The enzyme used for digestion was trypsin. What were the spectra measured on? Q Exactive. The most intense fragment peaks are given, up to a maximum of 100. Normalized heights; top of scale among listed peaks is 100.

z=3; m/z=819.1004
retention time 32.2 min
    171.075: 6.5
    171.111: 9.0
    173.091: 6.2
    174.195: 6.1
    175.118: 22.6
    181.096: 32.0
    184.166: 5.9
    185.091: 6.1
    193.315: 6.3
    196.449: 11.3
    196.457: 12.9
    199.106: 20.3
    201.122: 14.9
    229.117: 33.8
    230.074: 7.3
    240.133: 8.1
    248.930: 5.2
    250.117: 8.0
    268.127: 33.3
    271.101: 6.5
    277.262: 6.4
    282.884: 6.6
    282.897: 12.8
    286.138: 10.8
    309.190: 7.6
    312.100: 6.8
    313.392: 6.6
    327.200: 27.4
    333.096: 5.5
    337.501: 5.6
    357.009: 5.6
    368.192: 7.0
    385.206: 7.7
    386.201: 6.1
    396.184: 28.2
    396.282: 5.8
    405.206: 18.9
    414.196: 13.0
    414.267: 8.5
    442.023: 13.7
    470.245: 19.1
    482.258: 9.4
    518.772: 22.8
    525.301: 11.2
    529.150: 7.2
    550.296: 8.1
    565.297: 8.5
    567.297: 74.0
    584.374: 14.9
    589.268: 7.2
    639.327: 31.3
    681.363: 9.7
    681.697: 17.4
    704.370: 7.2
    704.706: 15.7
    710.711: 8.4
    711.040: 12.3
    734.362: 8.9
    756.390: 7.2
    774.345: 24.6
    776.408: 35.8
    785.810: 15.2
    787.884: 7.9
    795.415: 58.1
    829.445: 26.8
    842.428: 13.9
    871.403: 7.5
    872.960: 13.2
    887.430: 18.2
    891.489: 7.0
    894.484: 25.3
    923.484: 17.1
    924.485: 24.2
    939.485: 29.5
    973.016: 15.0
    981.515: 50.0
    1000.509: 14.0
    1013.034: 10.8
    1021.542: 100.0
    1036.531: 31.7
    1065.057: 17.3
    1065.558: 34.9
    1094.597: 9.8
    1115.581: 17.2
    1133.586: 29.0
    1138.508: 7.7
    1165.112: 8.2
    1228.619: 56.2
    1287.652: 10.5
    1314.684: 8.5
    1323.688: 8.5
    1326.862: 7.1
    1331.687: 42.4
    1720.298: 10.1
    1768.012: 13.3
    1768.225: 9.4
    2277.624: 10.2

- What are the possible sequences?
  {"GAPTSPVTSPTKPTPPPPKPDTER": 0.99}

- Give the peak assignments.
  y1 = 175.118 | y3 = 405.206 | y7 = 842.428 | y8 = 939.485 | y8++ = 470.245 | y9 = 1036.531 | y9++ = 518.772 | y10 = 1133.586 | y10++ = 567.297 | y12 = 1331.687 | y15++ = 829.445 | y16++ = 872.960 | y17++ = 923.484 | y18++ = 973.016 | y19++ = 1021.542 | y20++ = 1065.057 | y21++ = 1115.581 | y22+++ = 776.408 | b5 = 414.196 | y19-NH3++ = 1013.034 | b5-H2O = 396.184 | a5 = 386.201 | int(PTS-H2O) = 268.127 | int(PTS) = 286.138 | int(PTK-H2O) = 309.190 | int(PTK) = 327.200 | int(TSPV) = 385.206 | int(PTSPV) = 482.258 | int(PTKPT) = 525.301 | y20++ iso1 = 1065.558